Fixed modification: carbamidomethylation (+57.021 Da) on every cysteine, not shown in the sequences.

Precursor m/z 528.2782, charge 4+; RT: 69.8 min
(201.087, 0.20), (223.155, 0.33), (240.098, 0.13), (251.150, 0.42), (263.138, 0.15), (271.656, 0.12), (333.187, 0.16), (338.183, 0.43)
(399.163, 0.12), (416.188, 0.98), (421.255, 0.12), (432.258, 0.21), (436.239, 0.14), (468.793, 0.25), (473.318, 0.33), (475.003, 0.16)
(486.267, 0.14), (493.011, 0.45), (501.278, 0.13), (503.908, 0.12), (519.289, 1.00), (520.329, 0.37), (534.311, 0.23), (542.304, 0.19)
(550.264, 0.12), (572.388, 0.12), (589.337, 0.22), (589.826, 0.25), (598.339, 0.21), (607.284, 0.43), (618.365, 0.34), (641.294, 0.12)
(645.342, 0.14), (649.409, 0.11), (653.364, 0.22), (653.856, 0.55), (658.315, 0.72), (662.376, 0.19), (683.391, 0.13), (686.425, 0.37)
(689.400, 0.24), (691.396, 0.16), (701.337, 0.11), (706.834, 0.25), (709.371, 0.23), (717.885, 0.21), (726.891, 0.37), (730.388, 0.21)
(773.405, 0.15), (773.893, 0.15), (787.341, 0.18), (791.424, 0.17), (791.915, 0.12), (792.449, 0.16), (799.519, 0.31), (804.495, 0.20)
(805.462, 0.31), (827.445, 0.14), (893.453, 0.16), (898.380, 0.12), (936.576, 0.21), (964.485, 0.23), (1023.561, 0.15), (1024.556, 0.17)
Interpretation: [+43.0058]-RSELEEQQMHLNVGLRK
Estimated probability: 0.99
Modifications: carbamylation on the N-terminus
Elemental formula: C87H148N30O29S
Calculated monoisotopic mass: 2109.0749 Da
Mass error: +4.2 ppm
Matched intensity: 37%
Protein: Cytoplasmic dynein 1 heavy chain 1 (DYNC1H1, Q14204)
Protein positions: 3191-3207
Peak assignments: [(473.318, "y4"), (572.388, "y5"), (686.425, "y6"), (799.519, "y7"), (936.576, "y8"), (468.793, "y8^2"), (534.311, "y9^2"), (598.339, "y10^2"), (662.376, "y11^2"), (726.891, "y12^2"), (791.424, "y13^2"), (416.188, "b3"), (658.315, "b5"), (589.826, "y10-17^2"), (653.856, "y11-17^2"), (717.885, "y12-18^2"), (399.163, "b3-17"), (641.294, "b5-17"), (898.380, "b7-17")]

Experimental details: In terms of species, the sample is from Homo sapiens. Sample conditions: run type: fraction series; material: cell lysate tryptic digest; method: 2D SCX-RP UHPLC-MS/MS, long gradients; fraction: SCX 100 mM salt step. Protein digestion was performed with trypsin. The spectra were recorded with HCD fragmentation.